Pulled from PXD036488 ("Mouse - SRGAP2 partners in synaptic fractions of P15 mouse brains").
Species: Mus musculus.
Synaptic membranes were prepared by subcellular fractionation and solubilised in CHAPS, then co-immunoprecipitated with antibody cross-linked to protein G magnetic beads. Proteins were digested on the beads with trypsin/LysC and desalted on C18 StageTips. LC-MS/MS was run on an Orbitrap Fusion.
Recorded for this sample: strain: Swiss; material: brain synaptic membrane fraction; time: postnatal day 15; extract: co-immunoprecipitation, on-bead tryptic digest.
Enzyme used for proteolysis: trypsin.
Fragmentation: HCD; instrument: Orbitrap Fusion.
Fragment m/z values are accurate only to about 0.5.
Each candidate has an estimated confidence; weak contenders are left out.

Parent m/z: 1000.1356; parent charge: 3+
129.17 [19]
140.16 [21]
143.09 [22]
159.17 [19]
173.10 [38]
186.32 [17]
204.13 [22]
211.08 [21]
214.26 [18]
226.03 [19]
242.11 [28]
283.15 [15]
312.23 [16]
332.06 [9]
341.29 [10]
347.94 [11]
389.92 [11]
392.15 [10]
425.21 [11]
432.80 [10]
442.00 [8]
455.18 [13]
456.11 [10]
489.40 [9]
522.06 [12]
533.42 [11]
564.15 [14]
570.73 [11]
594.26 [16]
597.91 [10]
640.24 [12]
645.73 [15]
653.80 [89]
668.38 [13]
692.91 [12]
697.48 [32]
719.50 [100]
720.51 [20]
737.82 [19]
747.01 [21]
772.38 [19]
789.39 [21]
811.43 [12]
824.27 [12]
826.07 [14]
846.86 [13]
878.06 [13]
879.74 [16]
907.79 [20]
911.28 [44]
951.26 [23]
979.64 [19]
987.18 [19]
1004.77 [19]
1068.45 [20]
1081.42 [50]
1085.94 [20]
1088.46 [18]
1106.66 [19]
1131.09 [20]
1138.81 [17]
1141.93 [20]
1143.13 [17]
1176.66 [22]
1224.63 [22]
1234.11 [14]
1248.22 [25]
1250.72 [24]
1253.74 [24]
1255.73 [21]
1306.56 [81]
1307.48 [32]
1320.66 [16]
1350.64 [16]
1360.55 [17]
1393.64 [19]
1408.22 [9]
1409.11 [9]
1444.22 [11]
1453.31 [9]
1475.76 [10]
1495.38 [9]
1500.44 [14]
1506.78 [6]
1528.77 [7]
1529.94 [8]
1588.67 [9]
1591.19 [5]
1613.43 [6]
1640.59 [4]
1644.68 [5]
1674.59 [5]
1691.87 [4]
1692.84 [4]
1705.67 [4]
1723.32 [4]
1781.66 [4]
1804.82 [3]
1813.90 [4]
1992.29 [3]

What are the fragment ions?
242.11 = b2, 341.29 = b3, 455.18 = b4, 594.26 = y6, 653.80 = y13(2+), 697.48 = y14(2+), 747.01 = b13(2+), 811.43 = y16(2+), 824.27 = y8, 846.86 = b15(2+), 911.28 = y9, 1081.42 = y11, 1088.46 = b20(2+), 1306.56 = y13, 1307.48 = y13+i, 1320.66 = y25-H2O(2+), 1393.64 = y14, 1506.78 = y15, 1588.67 = b14-NH3, 1692.84 = b15

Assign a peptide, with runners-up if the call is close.
QLVNNKDTTSFEDISPQGISDDSSTGSR
Posterior probability: 0.99

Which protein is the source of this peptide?
Girdin (Ccdc88a, Q5SNZ0), residues 1553 to 1580 (other genes whose proteins hold it: 1).

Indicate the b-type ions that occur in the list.
b2, b3, b4, b13, b15 and b20.